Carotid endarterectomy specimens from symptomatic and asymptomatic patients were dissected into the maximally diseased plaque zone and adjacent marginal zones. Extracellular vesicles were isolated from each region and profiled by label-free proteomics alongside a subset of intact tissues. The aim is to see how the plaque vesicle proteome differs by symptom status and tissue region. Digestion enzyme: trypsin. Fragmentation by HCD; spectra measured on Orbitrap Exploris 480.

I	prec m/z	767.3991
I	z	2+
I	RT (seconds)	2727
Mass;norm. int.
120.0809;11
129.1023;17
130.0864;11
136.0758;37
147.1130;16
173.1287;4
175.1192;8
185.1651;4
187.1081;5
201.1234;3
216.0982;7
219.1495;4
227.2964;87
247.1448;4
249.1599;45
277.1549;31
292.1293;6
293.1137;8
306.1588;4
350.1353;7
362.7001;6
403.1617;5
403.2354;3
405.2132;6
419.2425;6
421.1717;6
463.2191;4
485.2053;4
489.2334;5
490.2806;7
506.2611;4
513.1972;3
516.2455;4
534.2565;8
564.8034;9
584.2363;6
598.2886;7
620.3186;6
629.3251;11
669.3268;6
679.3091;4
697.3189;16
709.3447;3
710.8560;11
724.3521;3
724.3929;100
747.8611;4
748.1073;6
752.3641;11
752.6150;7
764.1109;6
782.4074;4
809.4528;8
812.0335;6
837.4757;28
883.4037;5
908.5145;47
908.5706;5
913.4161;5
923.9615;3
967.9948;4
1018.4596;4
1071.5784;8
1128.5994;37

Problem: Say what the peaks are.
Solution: 175.1192 is y1 +R | 306.1588 is y2 +M | 419.2425 is y3 +I | 490.2806 is y4 +A | 724.3929 is y6 +PH | 362.7001 is y6^2 | 837.4757 is y7 +L | 908.5145 is y8 +A | 1071.5784 is y9 +Y | 1128.5994 is y10 +G | 564.8034 is y10^2 | 629.3251 is y11^2 +E | 710.8560 is y12^2 +Y | 277.1549 is b2 +IY | 463.2191 is b4 +EG | 697.3189 is b6 +YA | 620.3186 is y11-H2O^2 | 679.3091 is b6-H2O | 249.1599 is a2 | 669.3268 is a6 | 292.1293 is GYA internal | 293.1137 is YE internal | 350.1353 is YEG internal | 405.2132 is GYAL internal | 421.1717 is EGYA internal | 513.1972 is YEGY internal | 136.0758 is immonium Y

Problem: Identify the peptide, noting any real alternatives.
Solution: IYEGYALPHAIMR, 99%